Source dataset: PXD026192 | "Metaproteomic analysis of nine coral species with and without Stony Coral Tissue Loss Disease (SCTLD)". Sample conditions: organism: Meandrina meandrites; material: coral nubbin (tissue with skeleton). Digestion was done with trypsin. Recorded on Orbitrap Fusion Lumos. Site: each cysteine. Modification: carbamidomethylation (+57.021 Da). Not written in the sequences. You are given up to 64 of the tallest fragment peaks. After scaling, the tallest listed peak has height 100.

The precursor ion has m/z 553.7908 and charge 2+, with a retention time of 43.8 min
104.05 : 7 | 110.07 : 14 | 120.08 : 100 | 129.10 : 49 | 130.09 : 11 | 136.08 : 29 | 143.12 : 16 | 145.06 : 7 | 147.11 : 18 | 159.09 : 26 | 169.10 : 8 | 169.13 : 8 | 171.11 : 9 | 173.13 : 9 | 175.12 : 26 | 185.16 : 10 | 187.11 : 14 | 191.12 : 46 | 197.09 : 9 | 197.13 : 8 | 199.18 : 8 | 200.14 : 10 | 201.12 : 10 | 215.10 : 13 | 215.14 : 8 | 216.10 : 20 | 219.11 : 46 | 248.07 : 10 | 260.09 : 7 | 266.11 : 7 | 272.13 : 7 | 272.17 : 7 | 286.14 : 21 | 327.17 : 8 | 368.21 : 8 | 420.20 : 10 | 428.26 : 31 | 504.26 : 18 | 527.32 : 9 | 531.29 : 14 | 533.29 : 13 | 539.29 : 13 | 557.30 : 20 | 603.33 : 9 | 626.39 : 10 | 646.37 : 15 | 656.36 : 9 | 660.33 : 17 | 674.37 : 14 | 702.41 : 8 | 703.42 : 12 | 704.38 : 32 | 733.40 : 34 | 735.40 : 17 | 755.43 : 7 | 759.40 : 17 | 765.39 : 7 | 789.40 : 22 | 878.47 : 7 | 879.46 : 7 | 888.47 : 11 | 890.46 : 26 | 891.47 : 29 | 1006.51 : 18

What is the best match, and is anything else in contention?
FAVDAVKLED
Chance of being right: 99%

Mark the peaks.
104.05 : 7 ? | 110.07 : 14 ? | 120.08 : 100 imm(F) | 129.10 : 49 ? | 130.09 : 11 ? | 136.08 : 29 ? | 143.12 : 16 ? | 145.06 : 7 ? | 147.11 : 18 ? | 159.09 : 26 ? | 169.10 : 8 ? | 169.13 : 8 ? | 171.11 : 9 ? | 173.13 : 9 ? | 175.12 : 26 ? | 185.16 : 10 ? | 187.11 : 14 ? | 191.12 : 46 a2+ | 197.09 : 9 ? | 197.13 : 8 ? | 199.18 : 8 ? | 200.14 : 10 ? | 201.12 : 10 ? | 215.10 : 13 ? | 215.14 : 8 ? | 216.10 : 20 ? | 219.11 : 46 b2+ | 248.07 : 10 ? | 260.09 : 7 ? | 266.11 : 7 ? | 272.13 : 7 ? | 272.17 : 7 ? | 286.14 : 21 AVD internal | 327.17 : 8 ? | 368.21 : 8 ? | 420.20 : 10 ? | 428.26 : 31 ? | 504.26 : 18 y4+ | 527.32 : 9 ? | 531.29 : 14 ? | 533.29 : 13 ? | 539.29 : 13 ? | 557.30 : 20 ? | 603.33 : 9 y5+ | 626.39 : 10 ? | 646.37 : 15 ? | 656.36 : 9 y6-H2O+ | 660.33 : 17 ? | 674.37 : 14 y6+ | 702.41 : 8 ? | 703.42 : 12 ? | 704.38 : 32 ? | 733.40 : 34 ? | 735.40 : 17 ? | 755.43 : 7 ? | 759.40 : 17 ? | 765.39 : 7 ? | 789.40 : 22 y7+ | 878.47 : 7 ? | 879.46 : 7 ? | 888.47 : 11 y8+ | 890.46 : 26 ? | 891.47 : 29 ? | 1006.51 : 18 ?

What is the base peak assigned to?
The peak at m/z 120.08 comes from imm(F), that is, the immonium ion of phenylalanine.

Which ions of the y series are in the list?
y4, y5, y6, y7 and y8.

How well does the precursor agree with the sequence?
The error is +1.4 ppm relative to the theoretical m/z of 553.7900.

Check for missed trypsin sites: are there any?
Cleavage was missed after K7, for a total of 1.